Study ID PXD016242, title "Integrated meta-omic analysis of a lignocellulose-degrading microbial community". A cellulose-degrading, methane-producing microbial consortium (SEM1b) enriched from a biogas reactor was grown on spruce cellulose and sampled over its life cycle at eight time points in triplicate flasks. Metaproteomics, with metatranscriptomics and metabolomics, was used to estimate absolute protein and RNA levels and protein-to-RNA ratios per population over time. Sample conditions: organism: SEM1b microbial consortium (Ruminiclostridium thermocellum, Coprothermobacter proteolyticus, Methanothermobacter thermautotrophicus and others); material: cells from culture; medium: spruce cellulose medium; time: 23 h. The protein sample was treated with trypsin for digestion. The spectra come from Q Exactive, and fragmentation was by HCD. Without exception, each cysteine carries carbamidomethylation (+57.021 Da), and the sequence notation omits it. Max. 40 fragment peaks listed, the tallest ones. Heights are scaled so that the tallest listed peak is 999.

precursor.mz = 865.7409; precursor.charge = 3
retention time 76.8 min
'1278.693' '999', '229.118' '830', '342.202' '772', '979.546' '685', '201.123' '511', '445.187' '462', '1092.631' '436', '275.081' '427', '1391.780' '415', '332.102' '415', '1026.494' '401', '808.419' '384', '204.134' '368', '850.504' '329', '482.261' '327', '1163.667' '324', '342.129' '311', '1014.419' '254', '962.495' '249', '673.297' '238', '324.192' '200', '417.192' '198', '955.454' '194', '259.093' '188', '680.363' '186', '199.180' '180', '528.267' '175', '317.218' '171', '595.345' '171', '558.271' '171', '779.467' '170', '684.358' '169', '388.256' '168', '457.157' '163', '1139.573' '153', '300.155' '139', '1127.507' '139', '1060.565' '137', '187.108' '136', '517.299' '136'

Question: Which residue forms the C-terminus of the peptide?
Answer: Lysine, written K.

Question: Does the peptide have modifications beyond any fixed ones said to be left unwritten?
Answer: Yes, list oxidation on M16.

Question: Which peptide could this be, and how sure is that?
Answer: NCGIIDPEDIEEAIAM[Oxidation]GAYEALGK
Chance of being right: 0.99
Also possible: none in contention

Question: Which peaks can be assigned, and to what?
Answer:
187.108,y(2)-NH3
204.134,y(2)
275.081,b(2)
317.218,y(3)
332.102,b(3)
342.129,internal DPE
342.202,internal IID
388.256,y(4)
417.192,a(4)
445.187,b(4)
457.157,internal DPED
517.299,y(5)
558.271,b(5)
673.297,b(6)
680.363,y(6)
808.419,y(8)
955.454,y(9)
962.495,y(10)-CH4SO
1014.419,b(9)
1026.494,y(10)
1127.507,b(10)
1139.573,y(11)

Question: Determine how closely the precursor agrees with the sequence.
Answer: The calculated value is m/z 865.7366, and the resulting error is +4.9 ppm.

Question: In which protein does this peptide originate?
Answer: NADH:ubiquinone oxidoreductase, nadh-binding (51 kd) subunit (nuoF, B5Y703, Coprothermobacter proteolyticus), residues 121 to 144.

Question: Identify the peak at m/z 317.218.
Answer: The identity of the m/z 317.218 peak is y(3): the last 3 residues (LGK), charge 1+.

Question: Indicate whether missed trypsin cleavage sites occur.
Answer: None.